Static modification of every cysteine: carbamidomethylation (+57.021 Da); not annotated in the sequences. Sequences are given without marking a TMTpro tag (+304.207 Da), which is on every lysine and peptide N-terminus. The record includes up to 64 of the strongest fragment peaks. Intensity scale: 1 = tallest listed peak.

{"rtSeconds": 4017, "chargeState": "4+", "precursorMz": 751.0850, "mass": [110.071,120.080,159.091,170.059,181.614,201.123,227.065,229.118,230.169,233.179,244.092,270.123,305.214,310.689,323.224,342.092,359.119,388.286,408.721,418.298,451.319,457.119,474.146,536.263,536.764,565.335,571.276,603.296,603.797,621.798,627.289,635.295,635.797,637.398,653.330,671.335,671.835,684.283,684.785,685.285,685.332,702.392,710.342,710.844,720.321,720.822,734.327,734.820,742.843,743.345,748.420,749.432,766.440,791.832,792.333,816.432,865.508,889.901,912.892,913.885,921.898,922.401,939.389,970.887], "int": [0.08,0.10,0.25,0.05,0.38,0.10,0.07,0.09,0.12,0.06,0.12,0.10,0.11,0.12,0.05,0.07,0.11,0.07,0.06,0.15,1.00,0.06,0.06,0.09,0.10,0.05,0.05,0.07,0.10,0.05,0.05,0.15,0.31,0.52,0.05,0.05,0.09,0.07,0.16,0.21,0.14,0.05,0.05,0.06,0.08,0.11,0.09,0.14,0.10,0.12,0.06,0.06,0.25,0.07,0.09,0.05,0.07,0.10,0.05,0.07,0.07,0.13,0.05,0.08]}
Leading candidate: LM(ox)HNAS(ph)DS(ph)EVDQDDVVEWK
Assignment confidence: almost certain
Other contenders: none in contention
Error: -0.1 ppm; Explained intensity: 43%; Bond coverage: 8 of 18; Species: Homo sapiens; Precursor neutral mass: 3000.311 Da
Interpreted peaks: 110.071 is H immonium, 159.091 is W immonium, 305.214 is tag ion, 310.689 is y2-NH3²⁺, 359.119 is int(DQD), 408.721 is b4²⁺, 418.298 is b1, 451.319 is y1, 474.146 is int(DQDD), 536.263 is b7-H3PO4²⁺, 536.764 is b7-H3PO4²⁺ iso1, 565.335 is b2, 637.398 is y2, 653.330 is y8-NH3²⁺, 684.283 is b9-H3PO4²⁺, 702.392 is b3, 710.844 is y9-NH3²⁺, 766.440 is y3, 816.432 is b4, 865.508 is y4

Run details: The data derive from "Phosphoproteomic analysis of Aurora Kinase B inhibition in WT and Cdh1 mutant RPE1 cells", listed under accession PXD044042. Origin (species): Homo sapiens. Sample details: strain: RPE1; material: cells; tmt mix: wild type and Cdh1 mutant, barasertib and untreated. Proteins were cut into peptides with trypsin. Recorded with HCD fragmentation (instrument: Orbitrap Eclipse).